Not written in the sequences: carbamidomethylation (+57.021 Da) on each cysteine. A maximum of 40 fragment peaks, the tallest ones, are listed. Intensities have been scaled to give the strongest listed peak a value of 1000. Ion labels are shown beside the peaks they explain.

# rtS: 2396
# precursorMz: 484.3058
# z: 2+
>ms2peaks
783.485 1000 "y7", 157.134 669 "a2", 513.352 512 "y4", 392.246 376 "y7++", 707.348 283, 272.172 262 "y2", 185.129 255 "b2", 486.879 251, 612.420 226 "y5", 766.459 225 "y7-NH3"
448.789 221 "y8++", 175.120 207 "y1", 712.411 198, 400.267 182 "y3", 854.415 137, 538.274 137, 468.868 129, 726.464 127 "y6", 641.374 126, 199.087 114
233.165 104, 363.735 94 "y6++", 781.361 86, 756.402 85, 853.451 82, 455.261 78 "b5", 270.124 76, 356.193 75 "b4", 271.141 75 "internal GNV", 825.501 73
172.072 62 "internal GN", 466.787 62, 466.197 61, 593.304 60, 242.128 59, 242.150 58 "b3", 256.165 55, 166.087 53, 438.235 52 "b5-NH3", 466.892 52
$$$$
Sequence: ALGNVLKPR (confidence 0.99)
Calculated mass: 966.5974 Da
Share of listed intensity explained: 68%
Backbone bonds with an ion: 8 of 8
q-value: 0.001
Species: Chlamydomonas reinhardtii
Stretches of unproven order: none

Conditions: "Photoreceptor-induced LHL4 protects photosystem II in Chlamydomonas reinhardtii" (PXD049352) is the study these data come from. Sample from Chlamydomonas reinhardtii. The peptides result from digestion with trypsin. Analysis was carried out on Orbitrap Exploris 480.